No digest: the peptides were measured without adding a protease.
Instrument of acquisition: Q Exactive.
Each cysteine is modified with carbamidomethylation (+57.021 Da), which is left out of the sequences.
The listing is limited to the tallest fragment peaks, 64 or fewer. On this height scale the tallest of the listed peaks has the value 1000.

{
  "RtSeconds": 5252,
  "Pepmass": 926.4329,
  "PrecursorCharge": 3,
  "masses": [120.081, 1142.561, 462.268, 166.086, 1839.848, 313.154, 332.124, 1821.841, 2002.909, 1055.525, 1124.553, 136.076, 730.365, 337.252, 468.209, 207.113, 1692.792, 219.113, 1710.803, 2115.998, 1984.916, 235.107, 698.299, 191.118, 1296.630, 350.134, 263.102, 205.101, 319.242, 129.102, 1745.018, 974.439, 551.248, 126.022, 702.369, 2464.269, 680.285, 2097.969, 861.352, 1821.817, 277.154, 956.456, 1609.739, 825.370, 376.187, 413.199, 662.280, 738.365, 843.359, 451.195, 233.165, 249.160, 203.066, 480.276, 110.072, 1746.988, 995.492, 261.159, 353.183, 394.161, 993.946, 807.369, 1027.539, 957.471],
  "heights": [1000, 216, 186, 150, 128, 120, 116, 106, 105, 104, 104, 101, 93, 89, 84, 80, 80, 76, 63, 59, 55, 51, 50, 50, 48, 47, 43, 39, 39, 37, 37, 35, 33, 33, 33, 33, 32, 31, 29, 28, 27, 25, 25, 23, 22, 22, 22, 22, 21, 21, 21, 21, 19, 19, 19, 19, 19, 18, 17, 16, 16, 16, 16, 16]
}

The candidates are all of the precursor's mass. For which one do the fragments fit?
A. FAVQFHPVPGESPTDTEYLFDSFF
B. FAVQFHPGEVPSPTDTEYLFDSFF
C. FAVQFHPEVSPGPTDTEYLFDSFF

Option C.

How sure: 0.99
Matched peaks: 110.072 imm. H; 120.081 imm. F; 136.076 imm. Y; 166.086 y1; 191.118 a2; 203.066 int(DS); 207.113 int(SF-28); 219.113 b2; 233.165 int(LF-28); 235.107 int(SF); 249.160 int(YL-28); 261.159 int(LF); 263.102 int(FD); 277.154 int(YL); 313.154 y2; 332.124 int(FDS-18); 350.134 int(FDS); 353.183 int(PGPT); 376.187 int(LFD); 394.161 int(TEY); 413.199 int(PEVS); 468.209 int(PGPTD); 662.280 y5; 702.369 a6; 730.365 b6; 956.456 b8; 1027.539 a9; 1055.525 b9; 1124.553 b10-18; 1142.561 b10; 1296.630 b12; 1692.792 b16-18; 1710.803 b16; 1821.817 y16; 1821.841 b17-18; 1839.848 b17; 1984.916 b18-18; 2002.909 b18; 2097.969 b19-18; 2115.998 b19